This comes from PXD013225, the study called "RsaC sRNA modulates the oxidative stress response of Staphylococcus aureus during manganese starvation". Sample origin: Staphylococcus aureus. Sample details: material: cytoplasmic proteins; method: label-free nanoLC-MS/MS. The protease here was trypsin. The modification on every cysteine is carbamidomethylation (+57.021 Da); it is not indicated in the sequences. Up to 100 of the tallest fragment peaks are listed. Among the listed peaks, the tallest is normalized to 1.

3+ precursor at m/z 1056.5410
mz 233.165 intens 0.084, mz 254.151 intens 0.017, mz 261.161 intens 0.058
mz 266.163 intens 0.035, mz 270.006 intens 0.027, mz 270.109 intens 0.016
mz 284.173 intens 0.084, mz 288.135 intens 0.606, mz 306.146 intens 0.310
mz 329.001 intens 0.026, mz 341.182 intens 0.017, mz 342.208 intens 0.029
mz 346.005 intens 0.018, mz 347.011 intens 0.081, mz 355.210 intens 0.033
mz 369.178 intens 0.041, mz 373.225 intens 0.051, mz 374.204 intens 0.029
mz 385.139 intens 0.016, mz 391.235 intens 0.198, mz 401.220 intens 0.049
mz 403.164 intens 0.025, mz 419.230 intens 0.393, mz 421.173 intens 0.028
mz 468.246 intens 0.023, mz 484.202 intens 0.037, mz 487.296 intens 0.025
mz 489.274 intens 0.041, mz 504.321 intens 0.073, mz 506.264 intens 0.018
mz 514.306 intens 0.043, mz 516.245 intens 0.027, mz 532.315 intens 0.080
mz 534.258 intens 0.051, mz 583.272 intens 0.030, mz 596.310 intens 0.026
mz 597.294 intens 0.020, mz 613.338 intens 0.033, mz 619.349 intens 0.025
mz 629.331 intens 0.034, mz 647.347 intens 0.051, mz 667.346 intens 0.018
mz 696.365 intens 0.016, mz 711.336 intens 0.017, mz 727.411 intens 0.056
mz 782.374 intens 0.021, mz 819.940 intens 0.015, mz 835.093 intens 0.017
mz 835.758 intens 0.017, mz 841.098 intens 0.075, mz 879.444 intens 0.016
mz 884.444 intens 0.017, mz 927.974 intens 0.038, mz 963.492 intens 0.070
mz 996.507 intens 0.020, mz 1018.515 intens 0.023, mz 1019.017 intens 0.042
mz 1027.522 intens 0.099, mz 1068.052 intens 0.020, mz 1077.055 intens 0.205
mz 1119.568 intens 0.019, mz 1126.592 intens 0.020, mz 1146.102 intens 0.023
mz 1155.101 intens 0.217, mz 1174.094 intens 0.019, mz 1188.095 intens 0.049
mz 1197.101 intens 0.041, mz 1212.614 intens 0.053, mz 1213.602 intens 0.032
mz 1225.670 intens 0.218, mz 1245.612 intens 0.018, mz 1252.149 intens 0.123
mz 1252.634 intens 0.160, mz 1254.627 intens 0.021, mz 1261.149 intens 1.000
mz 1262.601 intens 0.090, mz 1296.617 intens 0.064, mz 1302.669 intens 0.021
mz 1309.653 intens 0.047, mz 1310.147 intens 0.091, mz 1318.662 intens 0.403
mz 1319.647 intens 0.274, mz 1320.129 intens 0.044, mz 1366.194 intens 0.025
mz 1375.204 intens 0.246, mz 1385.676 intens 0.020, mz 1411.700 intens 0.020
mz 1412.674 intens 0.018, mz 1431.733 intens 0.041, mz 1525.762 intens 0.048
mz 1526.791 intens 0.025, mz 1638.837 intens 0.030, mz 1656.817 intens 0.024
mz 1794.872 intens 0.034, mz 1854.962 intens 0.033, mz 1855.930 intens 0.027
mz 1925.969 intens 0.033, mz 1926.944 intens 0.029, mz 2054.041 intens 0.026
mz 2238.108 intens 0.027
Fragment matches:
m/z 1261.149: y25++
m/z 288.135: b3-H2O
m/z 1318.662: y26++
m/z 419.230: b4
m/z 306.146: b3
m/z 1375.204: y27++
m/z 1225.670: y12
m/z 1155.101: y23++
m/z 1077.055: y21++
m/z 391.235: a4
m/z 1252.634: y25-NH3++
m/z 1252.149: y25-H2O++
m/z 1027.522: y20++
m/z 1310.147: y26-NH3++
m/z 233.165: internal FI-CO
m/z 284.173: y2
m/z 532.315: b5
m/z 504.321: a5
m/z 963.492: y19++
m/z 261.161: internal FI
m/z 727.411: y7
m/z 1212.614: y24++
m/z 647.347: b6
m/z 401.220: b4-H2O
m/z 1525.762: y15
m/z 1309.653: y26-H2O++
m/z 514.306: b5-H2O
m/z 1019.017: y20-NH3++
m/z 489.274: internal FIID
m/z 369.178: internal PDGV
m/z 1431.733: y28++
m/z 927.974: y18++
m/z 266.163: y2-H2O
m/z 629.331: b6-H2O
m/z 613.338: y12++
m/z 1925.969: y19
m/z 355.210: y3
m/z 596.310: internal PDGVVQ
m/z 2054.041: y20
m/z 1366.194: y27-H2O++
m/z 619.349: a6
m/z 1146.102: y23-H2O++
m/z 1018.515: y20-H2O++
m/z 468.246: internal PDGVV
m/z 1068.052: y21-H2O++
m/z 1126.592: y22++
m/z 270.109: internal PDG
m/z 385.139: internal DPDG
m/z 819.940: y16++
Candidate sequences: {"GTFIIDPDGVVQASEINADGIGRDASTLAHK": "very high, 99%"}
Modified residues: none | Formula: C136H219N39O48 | Calculated monoisotopic mass: 3166.5895 Da | Mass error: +3.7 ppm | Cleavages seen: 17 of 30 | Measured neutral mass: 3166.601 Da | Order taken from the database: G1-F3, S14-E15, N17-D19, G20-D24, A25-L28, H30-K31